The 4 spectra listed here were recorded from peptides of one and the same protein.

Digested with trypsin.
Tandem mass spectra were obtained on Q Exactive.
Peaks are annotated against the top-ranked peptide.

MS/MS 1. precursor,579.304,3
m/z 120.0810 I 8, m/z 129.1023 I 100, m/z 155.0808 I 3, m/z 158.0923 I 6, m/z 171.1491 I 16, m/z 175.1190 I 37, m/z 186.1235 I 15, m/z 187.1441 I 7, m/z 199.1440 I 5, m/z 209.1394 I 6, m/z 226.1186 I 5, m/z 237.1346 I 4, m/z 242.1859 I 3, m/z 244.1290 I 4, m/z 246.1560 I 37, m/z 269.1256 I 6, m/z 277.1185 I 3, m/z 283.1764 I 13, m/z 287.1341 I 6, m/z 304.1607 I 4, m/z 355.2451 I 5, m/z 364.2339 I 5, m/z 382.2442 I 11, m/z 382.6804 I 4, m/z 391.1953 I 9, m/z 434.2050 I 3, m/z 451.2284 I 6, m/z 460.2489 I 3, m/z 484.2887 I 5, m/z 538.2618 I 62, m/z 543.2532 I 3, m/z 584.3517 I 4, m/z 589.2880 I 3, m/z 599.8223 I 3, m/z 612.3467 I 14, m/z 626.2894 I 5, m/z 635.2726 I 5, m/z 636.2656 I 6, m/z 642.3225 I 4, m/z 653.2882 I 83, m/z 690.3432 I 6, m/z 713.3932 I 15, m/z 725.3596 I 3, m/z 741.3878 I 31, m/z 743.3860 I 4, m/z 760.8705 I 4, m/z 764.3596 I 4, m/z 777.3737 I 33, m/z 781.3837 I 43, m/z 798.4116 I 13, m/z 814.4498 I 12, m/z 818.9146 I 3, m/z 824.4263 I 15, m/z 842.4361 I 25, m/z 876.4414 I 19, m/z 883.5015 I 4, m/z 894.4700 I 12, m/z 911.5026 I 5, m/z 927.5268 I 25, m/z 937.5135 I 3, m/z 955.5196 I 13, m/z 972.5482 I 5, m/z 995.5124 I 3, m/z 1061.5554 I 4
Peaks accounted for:
y1: 175.1190
y2: 304.1607
y3: 451.2284
y3(2+): 226.1186
y4: 538.2618
y5: 653.2882
y6: 781.3837
y6(2+): 391.1953
y7: 894.4700
y8: 995.5124
y13(2+): 818.9146
b2: 199.1440
b3: 355.2451
b4: 484.2887
b5: 612.3467
b6: 741.3878
b7: 842.4361
b8: 955.5196
b10(2+): 599.8223
y1-NH3: 158.0923
y2-NH3: 287.1341
y3-NH3: 434.2050
y5-H2O: 635.2726
y5-NH3: 636.2656
y6-NH3: 764.3596
y6-NH3(2+): 382.6804
y12-NH3(2+): 760.8705
b7-H2O: 824.4263
b8-H2O: 937.5135
a2: 171.1491
a5: 584.3517
a6: 713.3932
a8: 927.5268
internal LK: 242.1859
internal KD: 244.1290
internal FE: 277.1185
internal REQE: 543.2532
imm F: 120.0810
Best match: VVREQETLKDSFER, firm

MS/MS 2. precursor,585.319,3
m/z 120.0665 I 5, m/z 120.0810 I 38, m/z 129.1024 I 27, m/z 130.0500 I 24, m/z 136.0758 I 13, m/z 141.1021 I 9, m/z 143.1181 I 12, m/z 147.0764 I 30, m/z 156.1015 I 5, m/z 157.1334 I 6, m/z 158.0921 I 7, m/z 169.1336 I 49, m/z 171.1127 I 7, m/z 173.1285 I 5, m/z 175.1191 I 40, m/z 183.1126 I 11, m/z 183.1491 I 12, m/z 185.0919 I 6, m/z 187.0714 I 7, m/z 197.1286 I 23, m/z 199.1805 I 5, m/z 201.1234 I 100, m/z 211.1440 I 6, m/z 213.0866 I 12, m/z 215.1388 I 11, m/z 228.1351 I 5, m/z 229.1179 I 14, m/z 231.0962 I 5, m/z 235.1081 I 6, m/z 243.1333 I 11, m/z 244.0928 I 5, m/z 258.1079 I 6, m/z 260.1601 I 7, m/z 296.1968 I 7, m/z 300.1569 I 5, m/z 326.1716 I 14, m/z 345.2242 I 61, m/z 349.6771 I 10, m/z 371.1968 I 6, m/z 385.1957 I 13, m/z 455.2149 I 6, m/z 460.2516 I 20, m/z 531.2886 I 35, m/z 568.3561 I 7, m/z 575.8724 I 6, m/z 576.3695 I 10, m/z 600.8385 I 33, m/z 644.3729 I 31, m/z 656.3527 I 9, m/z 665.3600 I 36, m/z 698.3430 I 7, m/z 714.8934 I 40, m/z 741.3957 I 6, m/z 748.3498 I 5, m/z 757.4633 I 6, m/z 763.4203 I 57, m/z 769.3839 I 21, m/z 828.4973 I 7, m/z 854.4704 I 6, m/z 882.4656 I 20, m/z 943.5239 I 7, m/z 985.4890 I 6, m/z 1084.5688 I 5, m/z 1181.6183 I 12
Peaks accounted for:
y1: 175.1191
y3: 345.2242
y4: 460.2516
y5: 531.2886
y6: 644.3729
y7: 757.4633
y8: 828.4973
y9: 943.5239
y11(2+): 600.8385
y12(2+): 665.3600
y13(2+): 714.8934
y14(2+): 763.4203
b2: 229.1179
b3: 326.1716
y1-NH3: 158.0921
y12-H2O(2+): 656.3527
b8-NH3(2+): 455.2149
a2: 201.1234
internal AV-CO: 143.1181
internal PV-CO: 169.1336
internal AV: 171.1127
internal LP-CO: 183.1491
internal DA: 187.0714
internal PV: 197.1286
internal LP: 211.1440
internal ET-H2O: 213.0866
internal ET: 231.0962
internal ADA: 258.1079
internal DAI: 300.1569
internal PVETRD: 698.3430
Best match: DLPVETRDAILADAVR, firm

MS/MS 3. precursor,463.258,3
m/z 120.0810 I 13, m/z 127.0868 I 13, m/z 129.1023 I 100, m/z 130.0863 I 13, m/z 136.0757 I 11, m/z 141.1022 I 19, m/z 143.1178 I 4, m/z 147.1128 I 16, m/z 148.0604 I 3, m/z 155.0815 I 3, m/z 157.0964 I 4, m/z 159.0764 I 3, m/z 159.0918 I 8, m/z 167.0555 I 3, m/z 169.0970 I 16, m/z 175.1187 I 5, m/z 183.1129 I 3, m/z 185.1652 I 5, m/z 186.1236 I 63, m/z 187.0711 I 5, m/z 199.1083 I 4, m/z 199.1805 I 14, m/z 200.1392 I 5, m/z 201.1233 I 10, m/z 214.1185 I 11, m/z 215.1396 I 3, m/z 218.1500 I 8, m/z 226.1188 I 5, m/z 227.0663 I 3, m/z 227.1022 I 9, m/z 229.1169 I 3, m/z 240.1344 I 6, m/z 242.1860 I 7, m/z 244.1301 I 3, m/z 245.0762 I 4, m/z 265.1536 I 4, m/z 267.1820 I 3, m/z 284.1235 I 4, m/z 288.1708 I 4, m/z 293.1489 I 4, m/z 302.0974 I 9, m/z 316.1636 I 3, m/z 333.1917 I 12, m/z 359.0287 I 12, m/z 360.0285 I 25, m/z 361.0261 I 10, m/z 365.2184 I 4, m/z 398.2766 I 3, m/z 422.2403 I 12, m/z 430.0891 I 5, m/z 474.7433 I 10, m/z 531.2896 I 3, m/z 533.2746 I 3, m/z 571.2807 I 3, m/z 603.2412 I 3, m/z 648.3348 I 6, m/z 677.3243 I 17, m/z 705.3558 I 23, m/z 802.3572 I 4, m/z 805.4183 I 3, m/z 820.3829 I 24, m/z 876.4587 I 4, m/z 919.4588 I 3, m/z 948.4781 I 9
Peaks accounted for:
y1: 147.1128
y2: 218.1500
y3: 365.2184
y3(2+): 183.1129
y4: 422.2403
y6: 648.3348
y7: 705.3558
y8: 820.3829
y9: 948.4781
y9(2+): 474.7433
y10(2+): 531.2896
b2: 214.1185
y1-H2O: 129.1023
y1-NH3: 130.0863
y2-H2O: 200.1392
y2-NH3: 201.1233
y5-H2O: 533.2746
a2: 186.1236
internal GPE: 284.1235
imm F: 120.0810
Best match: NVILKDGPEGFAK, firm

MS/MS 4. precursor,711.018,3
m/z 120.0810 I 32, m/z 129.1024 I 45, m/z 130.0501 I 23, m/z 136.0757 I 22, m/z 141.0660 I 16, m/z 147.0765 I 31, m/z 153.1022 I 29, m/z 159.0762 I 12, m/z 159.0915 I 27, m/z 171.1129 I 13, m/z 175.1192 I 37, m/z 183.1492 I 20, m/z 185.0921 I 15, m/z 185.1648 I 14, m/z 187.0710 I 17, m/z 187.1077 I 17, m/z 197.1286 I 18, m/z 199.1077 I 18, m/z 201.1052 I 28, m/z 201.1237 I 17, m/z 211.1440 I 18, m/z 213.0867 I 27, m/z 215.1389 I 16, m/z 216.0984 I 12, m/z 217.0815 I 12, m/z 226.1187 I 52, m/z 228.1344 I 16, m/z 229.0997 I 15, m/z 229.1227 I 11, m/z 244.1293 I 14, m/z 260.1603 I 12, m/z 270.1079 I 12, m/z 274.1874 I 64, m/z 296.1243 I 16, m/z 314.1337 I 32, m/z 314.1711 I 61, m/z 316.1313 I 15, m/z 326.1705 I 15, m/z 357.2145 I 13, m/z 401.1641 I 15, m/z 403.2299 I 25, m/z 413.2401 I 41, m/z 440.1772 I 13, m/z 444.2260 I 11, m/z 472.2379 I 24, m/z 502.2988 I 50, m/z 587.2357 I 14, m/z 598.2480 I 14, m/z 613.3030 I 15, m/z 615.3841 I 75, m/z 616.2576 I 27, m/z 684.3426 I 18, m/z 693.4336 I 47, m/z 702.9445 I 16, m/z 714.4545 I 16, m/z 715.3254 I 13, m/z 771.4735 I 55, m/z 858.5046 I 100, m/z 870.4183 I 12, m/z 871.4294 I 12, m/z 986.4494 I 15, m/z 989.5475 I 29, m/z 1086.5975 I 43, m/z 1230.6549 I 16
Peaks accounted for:
y1: 175.1192
y2: 274.1874
y3: 403.2299
y4: 502.2988
y5: 615.3841
y6: 714.4545
y7: 771.4735
y8: 858.5046
y9: 989.5475
y10: 1086.5975
y12: 1230.6549
b2: 187.0710
b6: 587.2357
a2: 159.0762
internal VGS-H2O: 226.1187
internal VGS: 244.1293
internal DPT-H2O: 296.1243
internal DPT: 314.1337
internal SPM: 316.1313
internal SGVL: 357.2145
internal PTDS: 401.1641
internal PTDSSQ: 616.2576
Best match: ADPTDSSQVGSPMSGVLVEVR, firm

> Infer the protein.
Pyruvate carboxylase (AA0117_g6085, A0A177DP67, Alternaria alternata).

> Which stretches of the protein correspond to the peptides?
VVREQETLKDSFER (217-230), DLPVETRDAILADAVR (293-308), NVILKDGPEGFAK (563-575), ADPTDSSQVGSPMSGVLVEVR (1121-1141).

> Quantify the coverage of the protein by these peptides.
Sequence coverage: 64/1196 residues, 5%.